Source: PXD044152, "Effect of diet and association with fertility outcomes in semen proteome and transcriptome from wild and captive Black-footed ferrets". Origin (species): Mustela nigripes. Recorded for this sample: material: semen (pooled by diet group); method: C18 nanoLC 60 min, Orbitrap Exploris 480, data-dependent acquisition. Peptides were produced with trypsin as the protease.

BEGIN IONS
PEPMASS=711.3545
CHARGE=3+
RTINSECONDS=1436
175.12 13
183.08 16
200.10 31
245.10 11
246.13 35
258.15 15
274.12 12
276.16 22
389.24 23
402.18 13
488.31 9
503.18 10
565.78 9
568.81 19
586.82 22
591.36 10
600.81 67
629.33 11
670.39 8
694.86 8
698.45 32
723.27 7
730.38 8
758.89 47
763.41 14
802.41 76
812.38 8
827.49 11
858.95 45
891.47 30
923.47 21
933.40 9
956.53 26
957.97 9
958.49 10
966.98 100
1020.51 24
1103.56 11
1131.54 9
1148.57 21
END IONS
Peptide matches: {"AQSELSGATDEASRAEIQIR": "highly likely"}
Mods: none | Formula: C86H146N28O35 | Calculated mass: 2131.0505 Da | Mass error: -4.2 ppm | Intensity explained: 47% | Bonds covered: 9 of 19 | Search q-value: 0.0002 | Precursor neutral mass: 2131.042 Da
Peak annotations: 175.12 [y1], 183.08 [b2-NH3], 200.10 [b2], 258.15 [int(LSG)], 586.82 [y10^2+], 694.86 [y12^2+], 730.38 [y13^2+], 758.89 [y14^2+], 802.41 [y15^2+], 858.95 [y16^2+], 923.47 [y17^2+], 957.97 [y18-H2O^2+], 966.98 [y18^2+]
Apparently also in the isolation window: C(cam)LQEGAGDVAFVR, 2+, precursor 711.35. Ions: 274.12 [b2], 402.18 [b3], 591.36 [y5], 763.41 [y7], 891.47 [y9], 1020.51 [y10], 1148.57 [y11]